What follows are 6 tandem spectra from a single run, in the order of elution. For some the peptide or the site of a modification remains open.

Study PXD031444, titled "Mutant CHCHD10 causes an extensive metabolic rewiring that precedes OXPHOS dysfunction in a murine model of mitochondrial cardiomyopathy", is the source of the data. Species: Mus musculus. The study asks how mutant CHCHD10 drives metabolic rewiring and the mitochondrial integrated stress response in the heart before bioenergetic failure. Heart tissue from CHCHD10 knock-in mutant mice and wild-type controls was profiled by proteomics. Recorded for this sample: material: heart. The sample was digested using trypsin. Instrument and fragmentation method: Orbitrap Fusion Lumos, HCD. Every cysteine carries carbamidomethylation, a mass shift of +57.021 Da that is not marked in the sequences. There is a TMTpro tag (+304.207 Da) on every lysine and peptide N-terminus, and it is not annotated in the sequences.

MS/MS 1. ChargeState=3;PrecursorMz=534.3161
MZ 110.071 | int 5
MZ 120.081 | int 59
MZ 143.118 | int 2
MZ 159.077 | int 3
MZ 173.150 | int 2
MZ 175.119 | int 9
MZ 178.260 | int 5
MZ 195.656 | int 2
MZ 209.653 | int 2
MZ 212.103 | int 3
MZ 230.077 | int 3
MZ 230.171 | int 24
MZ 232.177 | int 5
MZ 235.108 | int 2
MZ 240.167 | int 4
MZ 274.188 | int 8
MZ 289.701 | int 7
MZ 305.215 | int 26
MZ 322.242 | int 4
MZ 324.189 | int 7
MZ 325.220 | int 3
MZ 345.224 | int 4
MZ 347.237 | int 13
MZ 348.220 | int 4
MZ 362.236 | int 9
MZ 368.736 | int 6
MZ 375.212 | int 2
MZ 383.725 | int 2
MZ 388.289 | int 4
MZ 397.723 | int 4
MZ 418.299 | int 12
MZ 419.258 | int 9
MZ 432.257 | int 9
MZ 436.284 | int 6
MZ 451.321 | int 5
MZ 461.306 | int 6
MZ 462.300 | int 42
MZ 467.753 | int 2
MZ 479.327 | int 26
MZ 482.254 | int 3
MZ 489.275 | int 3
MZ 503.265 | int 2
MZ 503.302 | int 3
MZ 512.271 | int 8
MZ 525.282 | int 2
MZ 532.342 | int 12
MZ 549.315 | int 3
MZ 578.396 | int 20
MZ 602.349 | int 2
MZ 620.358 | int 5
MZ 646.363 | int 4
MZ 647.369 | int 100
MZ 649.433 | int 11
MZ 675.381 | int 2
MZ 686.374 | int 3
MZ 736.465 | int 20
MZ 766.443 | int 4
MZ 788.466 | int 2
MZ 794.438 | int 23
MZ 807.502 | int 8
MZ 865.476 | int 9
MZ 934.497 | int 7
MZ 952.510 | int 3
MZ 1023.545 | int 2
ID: no peptide assigned
Neutral mass: 1599.926 Da

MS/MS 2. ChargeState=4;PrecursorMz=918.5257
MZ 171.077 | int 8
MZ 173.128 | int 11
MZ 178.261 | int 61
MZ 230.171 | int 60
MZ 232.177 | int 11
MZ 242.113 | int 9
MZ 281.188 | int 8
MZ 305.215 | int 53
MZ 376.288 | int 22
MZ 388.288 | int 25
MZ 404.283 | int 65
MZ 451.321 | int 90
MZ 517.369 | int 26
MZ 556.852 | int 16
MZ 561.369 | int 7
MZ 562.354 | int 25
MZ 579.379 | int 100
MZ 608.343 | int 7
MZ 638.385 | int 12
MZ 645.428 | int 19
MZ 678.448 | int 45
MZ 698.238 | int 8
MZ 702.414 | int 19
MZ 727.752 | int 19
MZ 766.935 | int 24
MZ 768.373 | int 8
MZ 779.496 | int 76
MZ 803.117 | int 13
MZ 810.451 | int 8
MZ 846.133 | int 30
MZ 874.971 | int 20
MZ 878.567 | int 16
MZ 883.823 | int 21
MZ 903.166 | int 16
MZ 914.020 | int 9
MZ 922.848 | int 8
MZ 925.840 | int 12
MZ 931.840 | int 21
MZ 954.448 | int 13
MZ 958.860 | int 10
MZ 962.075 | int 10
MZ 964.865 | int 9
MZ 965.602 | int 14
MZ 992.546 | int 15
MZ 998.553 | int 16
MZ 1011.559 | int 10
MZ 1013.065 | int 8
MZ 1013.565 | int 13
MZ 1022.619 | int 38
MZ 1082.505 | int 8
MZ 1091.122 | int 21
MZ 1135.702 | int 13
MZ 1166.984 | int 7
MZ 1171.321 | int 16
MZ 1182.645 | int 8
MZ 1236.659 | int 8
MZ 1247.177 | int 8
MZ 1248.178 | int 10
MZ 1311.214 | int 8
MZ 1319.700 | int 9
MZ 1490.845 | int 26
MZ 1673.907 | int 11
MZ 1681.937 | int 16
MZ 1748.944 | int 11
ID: unknown
Neutral mass: 3670.074 Da

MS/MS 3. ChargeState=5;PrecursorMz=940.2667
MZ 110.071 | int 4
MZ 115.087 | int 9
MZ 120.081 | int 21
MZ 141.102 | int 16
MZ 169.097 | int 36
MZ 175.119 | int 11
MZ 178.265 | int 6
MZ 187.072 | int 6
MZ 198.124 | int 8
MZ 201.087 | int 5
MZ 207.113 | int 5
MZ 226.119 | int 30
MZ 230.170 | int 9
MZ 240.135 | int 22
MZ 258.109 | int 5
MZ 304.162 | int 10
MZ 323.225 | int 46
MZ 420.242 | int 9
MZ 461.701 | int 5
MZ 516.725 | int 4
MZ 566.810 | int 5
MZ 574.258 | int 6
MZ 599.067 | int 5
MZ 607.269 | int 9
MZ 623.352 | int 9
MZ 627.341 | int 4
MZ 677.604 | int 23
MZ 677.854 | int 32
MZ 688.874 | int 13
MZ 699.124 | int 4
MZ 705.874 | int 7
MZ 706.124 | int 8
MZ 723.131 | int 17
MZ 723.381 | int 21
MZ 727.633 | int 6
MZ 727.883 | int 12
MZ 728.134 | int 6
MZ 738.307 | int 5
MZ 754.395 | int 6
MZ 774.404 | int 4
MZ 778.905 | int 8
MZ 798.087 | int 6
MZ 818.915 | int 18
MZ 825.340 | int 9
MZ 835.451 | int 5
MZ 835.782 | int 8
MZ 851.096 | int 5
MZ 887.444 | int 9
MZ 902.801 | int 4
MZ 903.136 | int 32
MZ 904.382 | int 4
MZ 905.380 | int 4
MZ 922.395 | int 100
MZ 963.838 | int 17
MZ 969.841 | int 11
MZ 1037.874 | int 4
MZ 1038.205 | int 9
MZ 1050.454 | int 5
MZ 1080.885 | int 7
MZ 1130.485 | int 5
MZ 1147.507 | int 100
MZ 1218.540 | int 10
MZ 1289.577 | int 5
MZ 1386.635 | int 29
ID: unidentified
Neutral mass: 4696.297 Da

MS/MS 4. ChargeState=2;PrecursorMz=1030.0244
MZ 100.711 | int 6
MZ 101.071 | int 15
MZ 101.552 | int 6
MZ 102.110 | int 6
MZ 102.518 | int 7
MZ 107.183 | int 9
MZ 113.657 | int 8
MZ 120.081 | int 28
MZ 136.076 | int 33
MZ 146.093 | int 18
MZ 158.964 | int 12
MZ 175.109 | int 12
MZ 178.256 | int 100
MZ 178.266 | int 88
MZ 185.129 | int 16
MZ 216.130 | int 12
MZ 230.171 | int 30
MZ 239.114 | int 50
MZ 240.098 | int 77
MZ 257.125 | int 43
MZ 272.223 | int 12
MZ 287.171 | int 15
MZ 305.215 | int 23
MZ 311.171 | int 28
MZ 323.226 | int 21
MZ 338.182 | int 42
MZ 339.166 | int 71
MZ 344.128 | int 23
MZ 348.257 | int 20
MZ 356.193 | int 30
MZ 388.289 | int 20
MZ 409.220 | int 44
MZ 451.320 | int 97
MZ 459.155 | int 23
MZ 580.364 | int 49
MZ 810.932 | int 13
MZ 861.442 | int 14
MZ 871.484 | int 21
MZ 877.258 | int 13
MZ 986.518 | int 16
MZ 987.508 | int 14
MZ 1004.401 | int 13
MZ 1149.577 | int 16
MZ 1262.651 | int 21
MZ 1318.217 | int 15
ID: no peptide assigned
Neutral mass: 2058.034 Da

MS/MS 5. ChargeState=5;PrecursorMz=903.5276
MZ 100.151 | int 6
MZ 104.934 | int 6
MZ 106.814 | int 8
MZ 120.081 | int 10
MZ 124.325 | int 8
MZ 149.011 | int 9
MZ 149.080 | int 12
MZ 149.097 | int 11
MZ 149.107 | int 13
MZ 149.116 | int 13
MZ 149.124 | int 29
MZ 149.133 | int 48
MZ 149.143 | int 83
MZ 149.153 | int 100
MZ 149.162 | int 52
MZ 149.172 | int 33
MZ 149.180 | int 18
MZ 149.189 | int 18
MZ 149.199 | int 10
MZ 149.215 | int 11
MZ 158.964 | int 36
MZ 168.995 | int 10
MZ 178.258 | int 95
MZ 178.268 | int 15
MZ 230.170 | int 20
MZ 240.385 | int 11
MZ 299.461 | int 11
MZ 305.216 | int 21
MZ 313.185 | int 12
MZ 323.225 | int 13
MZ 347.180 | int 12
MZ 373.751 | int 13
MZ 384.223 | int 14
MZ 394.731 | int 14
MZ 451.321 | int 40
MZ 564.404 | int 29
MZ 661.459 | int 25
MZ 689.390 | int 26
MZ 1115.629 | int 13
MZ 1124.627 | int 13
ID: unidentified
Neutral mass: 4512.602 Da

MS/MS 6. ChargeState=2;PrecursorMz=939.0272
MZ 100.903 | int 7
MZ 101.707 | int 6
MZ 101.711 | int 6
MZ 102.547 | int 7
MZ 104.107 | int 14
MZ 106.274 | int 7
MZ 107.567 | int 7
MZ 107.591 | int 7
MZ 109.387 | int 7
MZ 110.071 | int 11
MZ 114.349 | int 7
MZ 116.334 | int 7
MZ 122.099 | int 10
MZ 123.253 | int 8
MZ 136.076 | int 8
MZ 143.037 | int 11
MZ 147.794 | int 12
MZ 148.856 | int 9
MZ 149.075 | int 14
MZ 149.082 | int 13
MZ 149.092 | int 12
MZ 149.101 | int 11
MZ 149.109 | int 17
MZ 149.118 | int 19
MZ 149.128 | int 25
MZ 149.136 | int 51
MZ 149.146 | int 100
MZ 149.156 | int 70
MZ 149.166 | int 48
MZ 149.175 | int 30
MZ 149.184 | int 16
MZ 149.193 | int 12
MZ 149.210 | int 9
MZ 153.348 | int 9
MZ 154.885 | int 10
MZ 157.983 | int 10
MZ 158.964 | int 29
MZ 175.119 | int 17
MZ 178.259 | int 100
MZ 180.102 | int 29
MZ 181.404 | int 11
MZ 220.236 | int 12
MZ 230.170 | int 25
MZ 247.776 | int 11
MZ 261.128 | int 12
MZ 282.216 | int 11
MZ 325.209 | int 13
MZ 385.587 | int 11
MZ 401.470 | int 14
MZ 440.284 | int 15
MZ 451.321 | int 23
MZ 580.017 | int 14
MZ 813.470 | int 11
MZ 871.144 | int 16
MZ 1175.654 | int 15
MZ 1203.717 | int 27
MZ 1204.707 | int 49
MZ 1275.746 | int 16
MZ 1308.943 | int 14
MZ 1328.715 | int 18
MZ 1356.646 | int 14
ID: unknown
Neutral mass: 1876.040 Da